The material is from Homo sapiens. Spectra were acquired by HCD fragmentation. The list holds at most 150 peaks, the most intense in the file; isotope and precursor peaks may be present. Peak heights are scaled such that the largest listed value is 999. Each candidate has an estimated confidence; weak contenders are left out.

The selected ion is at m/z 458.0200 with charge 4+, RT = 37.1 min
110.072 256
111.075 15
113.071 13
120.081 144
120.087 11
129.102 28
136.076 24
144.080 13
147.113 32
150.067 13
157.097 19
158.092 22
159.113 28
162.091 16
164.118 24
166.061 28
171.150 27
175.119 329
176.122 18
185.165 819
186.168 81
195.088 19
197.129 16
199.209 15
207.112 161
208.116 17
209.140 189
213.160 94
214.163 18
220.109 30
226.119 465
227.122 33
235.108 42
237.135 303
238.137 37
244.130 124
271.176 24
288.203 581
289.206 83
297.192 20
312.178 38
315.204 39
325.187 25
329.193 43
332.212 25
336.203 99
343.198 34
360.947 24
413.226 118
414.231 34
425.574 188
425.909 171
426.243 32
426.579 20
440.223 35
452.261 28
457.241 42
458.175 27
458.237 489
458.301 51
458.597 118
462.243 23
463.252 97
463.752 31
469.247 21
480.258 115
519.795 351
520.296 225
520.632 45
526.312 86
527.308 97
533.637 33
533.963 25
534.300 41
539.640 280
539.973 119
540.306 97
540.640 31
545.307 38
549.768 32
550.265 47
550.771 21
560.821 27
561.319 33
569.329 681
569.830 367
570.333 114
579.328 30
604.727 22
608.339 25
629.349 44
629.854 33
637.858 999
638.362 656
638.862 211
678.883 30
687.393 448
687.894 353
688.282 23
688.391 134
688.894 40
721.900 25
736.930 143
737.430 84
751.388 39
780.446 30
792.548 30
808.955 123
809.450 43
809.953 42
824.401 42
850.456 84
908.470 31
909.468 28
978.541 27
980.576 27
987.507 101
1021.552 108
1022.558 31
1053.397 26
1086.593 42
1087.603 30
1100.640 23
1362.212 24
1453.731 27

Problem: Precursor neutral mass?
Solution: 1828.051 Da, found by subtracting 1.00728 from the m/z and multiplying the difference by 4.

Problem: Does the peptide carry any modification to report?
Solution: No, none.

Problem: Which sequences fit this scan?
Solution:
  LVGSVVHVLSHRQELR [99%]

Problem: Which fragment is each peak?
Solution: 175.12 is y1, 288.20 is y2, 545.31 is y4, 463.25 is y7^2, 519.80 is y8^2, 569.33 is y9^2, 637.86 is y10^2, 425.57 is y10^3, 687.39 is y11^2, 736.93 is y12^2, 780.45 is y13^2, 808.96 is y14^2, 539.64 is y14^3, 213.16 is b2, 158.09 is y1-NH3, 271.18 is y2-NH3, 908.47 is y7-NH3, 1021.55 is y8-NH3, 560.82 is y9-NH3^2, 629.35 is y10-NH3^2, 678.88 is y11-NH3^2, 185.17 is a2, 129.10 is int. VG-CO, 157.10 is int. VG, 209.14 is int. VH-CO, 226.12 is int. VGS-H2O, 237.14 is int. VH, 244.13 is int. VGS, 336.20 is int. VVH, 343.20 is int. VGSV, 110.07 is H immonium, 111.08 is H immonium M+1, 176.12 is y1 M+1, 186.17 is a2 M+1, 214.16 is b2 M+1, 227.12 is int. VGS-H2O M+1, 238.14 is int. VH M+1, 289.21 is y2 M+1, 425.91 is y10^3 M+1, 426.24 is y10^3 M+2, 426.58 is y10^3 M+3, 463.75 is y7^2 M+1, 520.30 is y8^2 M+1, 539.97 is y14^3 M+1, 540.31 is y14^3 M+2, 540.64 is y14^3 M+3, 561.32 is y9-NH3^2 M+1, 569.83 is y9^2 M+1, 570.33 is y9^2 M+2, 629.85 is y10-NH3^2 M+1, 638.36 is y10^2 M+1, 638.86 is y10^2 M+2, 687.89 is y11^2 M+1, 688.39 is y11^2 M+2, 688.89 is y11^2 M+3, 737.43 is y12^2 M+1, 809.45 is y14^2 M+1, 809.95 is y14^2 M+2, 909.47 is y7-NH3 M+1, 1022.56 is y8-NH3 M+1

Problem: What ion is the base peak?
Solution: m/z 637.858 is assigned as y10^2, that is, the last 10 residues (HVLSHRQELR), charge 2+.